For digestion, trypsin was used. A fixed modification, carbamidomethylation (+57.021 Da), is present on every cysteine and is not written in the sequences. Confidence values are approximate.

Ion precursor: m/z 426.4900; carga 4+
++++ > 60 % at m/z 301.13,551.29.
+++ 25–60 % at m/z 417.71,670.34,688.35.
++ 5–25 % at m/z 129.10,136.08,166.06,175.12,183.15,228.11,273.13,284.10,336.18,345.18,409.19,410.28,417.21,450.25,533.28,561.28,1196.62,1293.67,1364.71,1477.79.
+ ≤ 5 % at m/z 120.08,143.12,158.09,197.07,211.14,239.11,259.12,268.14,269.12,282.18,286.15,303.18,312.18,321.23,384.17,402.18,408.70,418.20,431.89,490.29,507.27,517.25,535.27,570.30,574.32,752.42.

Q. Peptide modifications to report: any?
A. No, none to report.

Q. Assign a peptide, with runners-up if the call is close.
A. KPLAPGCARPVMIHR - firm

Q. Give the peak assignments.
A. y(1)-NH3 158.09, y(1) 175.12, y(2) 312.18, b(3)-H2O 321.23, b(4) 410.28, y(11)+++ 431.89, y(8)++ 490.29, y(9)++ 570.30, b(11)++ 574.32, y(6) 752.42, y(10) 1196.62, y(11) 1293.67, y(12) 1364.71, y(13) 1477.79

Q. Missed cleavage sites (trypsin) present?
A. No missed cleavages.